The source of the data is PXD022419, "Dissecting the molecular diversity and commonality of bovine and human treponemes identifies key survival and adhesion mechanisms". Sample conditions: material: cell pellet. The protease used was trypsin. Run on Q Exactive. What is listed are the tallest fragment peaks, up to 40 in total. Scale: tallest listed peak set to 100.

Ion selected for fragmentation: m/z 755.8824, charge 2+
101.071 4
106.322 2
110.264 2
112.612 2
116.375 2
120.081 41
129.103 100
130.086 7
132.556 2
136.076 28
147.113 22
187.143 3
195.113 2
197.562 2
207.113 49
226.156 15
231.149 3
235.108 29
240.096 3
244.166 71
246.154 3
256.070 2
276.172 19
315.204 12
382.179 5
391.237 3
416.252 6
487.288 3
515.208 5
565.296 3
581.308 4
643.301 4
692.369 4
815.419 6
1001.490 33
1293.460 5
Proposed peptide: AYFKADEQAATAPK
Confidence: 99%
Modified residues: none
Formula: C68H103N17O22
Precursor error: +2.6 ppm
Bonds covered: 10 of 13
Peak identities:
101.071 4 imm(Q)
106.322 2 none
110.264 2 none
112.612 2 none
116.375 2 none
120.081 41 imm(F)
129.103 100 y1-H2O
130.086 7 y1-NH3
132.556 2 none
136.076 28 imm(Y)
147.113 22 y1
187.143 3 none
195.113 2 none
197.562 2 none
207.113 49 a2
226.156 15 y2-H2O
231.149 3 none
235.108 29 b2
240.096 3 none
244.166 71 y2
246.154 3 none
256.070 2 none
276.172 19 int(FK)
315.204 12 y3
382.179 5 b3
391.237 3 none
416.252 6 y4
487.288 3 y5
515.208 5 none
565.296 3 y11^2
581.308 4 b5
643.301 4 none
692.369 4 none
815.419 6 y8
1001.490 33 y10
1293.460 5 none